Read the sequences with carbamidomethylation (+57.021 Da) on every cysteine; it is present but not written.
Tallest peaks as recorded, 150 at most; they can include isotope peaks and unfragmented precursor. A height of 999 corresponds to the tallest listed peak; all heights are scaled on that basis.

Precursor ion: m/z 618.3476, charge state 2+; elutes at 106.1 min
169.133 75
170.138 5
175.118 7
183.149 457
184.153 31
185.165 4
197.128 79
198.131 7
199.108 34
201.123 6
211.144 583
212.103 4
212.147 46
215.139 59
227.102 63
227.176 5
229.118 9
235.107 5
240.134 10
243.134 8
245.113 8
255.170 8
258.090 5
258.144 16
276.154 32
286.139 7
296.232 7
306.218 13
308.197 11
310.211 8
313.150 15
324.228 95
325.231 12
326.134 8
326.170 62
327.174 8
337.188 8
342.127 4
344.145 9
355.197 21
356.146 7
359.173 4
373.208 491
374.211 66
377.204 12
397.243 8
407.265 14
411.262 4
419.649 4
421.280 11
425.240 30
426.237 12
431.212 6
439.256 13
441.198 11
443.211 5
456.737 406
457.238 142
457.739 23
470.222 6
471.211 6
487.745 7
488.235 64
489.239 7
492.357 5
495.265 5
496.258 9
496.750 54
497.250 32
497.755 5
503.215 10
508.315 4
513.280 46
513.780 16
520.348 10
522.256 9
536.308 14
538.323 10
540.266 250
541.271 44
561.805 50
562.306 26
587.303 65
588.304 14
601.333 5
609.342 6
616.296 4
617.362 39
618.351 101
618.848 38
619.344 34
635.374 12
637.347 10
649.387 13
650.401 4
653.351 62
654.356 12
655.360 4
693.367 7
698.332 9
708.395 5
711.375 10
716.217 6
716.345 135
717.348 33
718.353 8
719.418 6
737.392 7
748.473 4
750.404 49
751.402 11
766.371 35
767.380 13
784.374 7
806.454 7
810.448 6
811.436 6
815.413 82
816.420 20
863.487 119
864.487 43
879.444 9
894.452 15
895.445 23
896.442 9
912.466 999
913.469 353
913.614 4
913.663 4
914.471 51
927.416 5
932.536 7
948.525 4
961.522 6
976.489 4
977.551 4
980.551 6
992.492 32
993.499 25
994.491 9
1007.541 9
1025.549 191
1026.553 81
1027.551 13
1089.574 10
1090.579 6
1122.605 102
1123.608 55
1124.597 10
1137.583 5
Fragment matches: 912.466 -> y8 | 211.144 -> b2 | 373.208 -> y3 | 183.149 -> a2 | 456.737 -> y8^2 | 913.469 -> y8+i | 540.266 -> int PVEVD | 1025.549 -> y9 | 457.238 -> y8^2+i | 716.345 -> y6 | 863.487 -> b8 | 1122.605 -> y10 | 618.351 -> precursor^2 | 324.228 -> b3 | 815.413 -> y7 | 1026.553 -> y9+i | 197.128 -> int PV | 169.133 -> int PV-CO | 374.211 -> y3+i | 587.303 -> y5 | 488.235 -> y4 | 227.102 -> int PE | 326.170 -> int PVE | 1123.608 -> y10+i | 914.471 -> y8+2i | 561.805 -> y10^2 | 212.147 -> b2+i | 513.280 -> y9^2 | 541.271 -> int PVEVD+i | 864.487 -> b8+i | 618.848 -> precursor^2+i | 199.108 -> int PE-CO | 717.348 -> y6+i | 276.154 -> y2 | 184.153 -> a2+i | 425.240 -> int PVEV | 562.306 -> y10^2+i | 895.445 -> y8-NH3 | 457.739 -> y8^2+2i | 355.197 -> y3-H2O | 816.420 -> y7+i | 258.144 -> y2-H2O | 513.780 -> y9^2+i | 894.452 -> y8-H2O | 407.265 -> int PLPV | 536.308 -> int PLPVE | 588.304 -> y5+i | 439.256 -> int LPVE | 1027.551 -> y9+2i | 649.387 -> b6 | 306.218 -> b3-H2O | 635.374 -> int PLPVEV | 325.231 -> b3+i | 441.198 -> int EVDP | 421.280 -> b4 | 308.197 -> int PLP | 520.348 -> b5 | 1089.574 -> b10 | 229.118 -> int VE | 896.442 -> y8-NH3+i | 698.332 -> y6-H2O | 344.145 -> int EVD | 1007.541 -> y9-H2O | 310.211 -> int LPV | 327.174 -> int PVE+i | 326.134 -> int EVD-H2O | 718.353 -> y6+2i | 198.131 -> int PV+i | 296.232 -> a3 | 489.239 -> y4+i | 470.222 -> y4-H2O | 471.211 -> y4-NH3 | 609.342 -> precursor-H2O^2 | 1090.579 -> b10+i | 201.123 -> int VE-CO | 492.357 -> a5 | 443.211 -> int VEVD | 170.138 -> int PV-CO+i | 342.127 -> int DPE
Ranking:
- IPLPVEVDPEK (confidence 0.99)
Elemental formula: C57H94N12O18
Theoretical neutral mass: 1234.6809 Da
Backbone bonds with an ion: 10 of 10
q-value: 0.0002
Organism: Aquifex aeolicus
Residues the ladder does not order: none

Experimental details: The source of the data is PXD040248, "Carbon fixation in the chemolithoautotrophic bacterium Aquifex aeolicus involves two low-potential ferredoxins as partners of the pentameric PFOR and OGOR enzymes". Species: Aquifex aeolicus. Recorded for this sample: strain: VF5; material: cells; medium: SME mineral medium with thiosulfate under H2/CO2; time: late exponential phase; extract: total protein extract (5% SDS), S-Trap digestion. For digestion, trypsin was used. Spectra were recorded on Q Exactive using HCD fragmentation.